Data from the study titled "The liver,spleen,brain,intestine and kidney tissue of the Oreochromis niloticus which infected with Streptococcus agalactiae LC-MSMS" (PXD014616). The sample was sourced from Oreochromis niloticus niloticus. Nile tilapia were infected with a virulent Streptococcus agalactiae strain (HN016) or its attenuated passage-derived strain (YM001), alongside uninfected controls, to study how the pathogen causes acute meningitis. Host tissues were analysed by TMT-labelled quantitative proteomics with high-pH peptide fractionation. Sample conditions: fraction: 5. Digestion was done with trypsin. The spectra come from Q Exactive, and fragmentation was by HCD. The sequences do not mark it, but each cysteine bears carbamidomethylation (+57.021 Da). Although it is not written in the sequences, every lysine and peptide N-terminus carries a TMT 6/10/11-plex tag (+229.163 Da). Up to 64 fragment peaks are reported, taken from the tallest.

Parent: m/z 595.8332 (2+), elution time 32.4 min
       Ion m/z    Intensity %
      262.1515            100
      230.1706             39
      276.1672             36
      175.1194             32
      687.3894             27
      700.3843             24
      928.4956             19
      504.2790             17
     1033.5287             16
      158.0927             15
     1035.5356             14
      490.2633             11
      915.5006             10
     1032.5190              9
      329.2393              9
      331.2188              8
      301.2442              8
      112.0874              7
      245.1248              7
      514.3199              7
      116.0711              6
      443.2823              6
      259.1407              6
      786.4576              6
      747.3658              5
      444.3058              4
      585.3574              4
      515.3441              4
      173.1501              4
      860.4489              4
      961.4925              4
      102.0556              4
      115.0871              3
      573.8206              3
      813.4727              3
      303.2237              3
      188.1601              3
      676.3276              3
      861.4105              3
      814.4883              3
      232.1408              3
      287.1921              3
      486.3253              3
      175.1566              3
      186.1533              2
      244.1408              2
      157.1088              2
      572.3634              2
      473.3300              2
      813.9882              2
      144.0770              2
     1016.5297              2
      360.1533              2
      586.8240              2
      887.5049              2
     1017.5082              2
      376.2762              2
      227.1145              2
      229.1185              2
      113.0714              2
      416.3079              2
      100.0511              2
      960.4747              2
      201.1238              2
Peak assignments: 102.0556 immonium E, 112.0874 immonium R-NH3, 157.1088 y1-H2O, 158.0927 y1-NH3, 175.1194 y1, 230.1706 intact tag, 259.1407 y2-NH3, 276.1672 y2, 303.2237 a1, 331.2188 b1, 416.3079 a2, 444.3058 b2, 504.2790 y4, 515.3441 b3, 572.3634 b4, 586.8240 precursor-H2O++, 676.3276 y6, 687.3894 b5, 747.3658 y7, 786.4576 b6, 860.4489 y8, 887.5049 a7, 915.5006 b7
Plausible peptides:
- TLAGDVETR - high
Calculated mass: 1189.6506 Da | Share of listed intensity explained: 44% | Measured neutral mass: 1189.652 Da | Termini: one end was not made by the enzyme | Order not fixed by the main ion series: none